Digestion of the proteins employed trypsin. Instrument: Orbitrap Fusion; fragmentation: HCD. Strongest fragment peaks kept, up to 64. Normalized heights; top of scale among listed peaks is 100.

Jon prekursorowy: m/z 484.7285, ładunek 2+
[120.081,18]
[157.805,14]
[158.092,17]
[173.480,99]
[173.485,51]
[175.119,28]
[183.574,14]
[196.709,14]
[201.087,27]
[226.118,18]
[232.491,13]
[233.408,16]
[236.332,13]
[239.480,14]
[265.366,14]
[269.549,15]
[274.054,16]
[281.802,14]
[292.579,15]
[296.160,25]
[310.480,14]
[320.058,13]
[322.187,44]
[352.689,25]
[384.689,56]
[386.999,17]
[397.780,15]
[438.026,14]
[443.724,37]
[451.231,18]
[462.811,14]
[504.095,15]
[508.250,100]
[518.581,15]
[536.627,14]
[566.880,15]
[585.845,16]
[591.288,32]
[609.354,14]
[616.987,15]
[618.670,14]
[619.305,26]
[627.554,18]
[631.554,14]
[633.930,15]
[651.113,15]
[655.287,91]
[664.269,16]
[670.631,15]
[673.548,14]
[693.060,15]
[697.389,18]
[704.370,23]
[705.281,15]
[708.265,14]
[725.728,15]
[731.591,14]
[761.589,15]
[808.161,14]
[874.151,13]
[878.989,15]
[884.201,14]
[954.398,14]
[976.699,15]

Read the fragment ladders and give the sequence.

Precursor neutral mass is 967.442 Da (m/z 484.7285, charge state 2+).

y series, C-terminal end first, starting from the mass of water plus a proton (19.018):
y1 175.119: +156.101 = R
y2 322.187: +147.068 = F
y3 451.231: +129.044 = E
y4 508.250: +57.019 = G
y5 655.287: +147.037 = M(+15.99)
Last y -> MH+ (whole peptide): 313.16 = a stretch of undetermined residues

Partial sequence: [gap 313.16]M[Oxidation]GEFR.

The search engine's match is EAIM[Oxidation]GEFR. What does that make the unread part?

The gap of 313.16 is EAI, calculated 313.164.
The peptide's calculated mass is 967.443 Da.

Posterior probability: 0.99
Peak labels: y1 +R 175.119, y2 +F 322.187, y3 +E 451.231, y4 +G 508.250, y5 +M[Oxidation] 655.287, y6^2 +I 384.689, b2 +EA 201.087, y1-17 158.092, y5-64 591.288, y6-64 704.370, y6-64^2 352.689, b3-18 296.160, imm F 120.081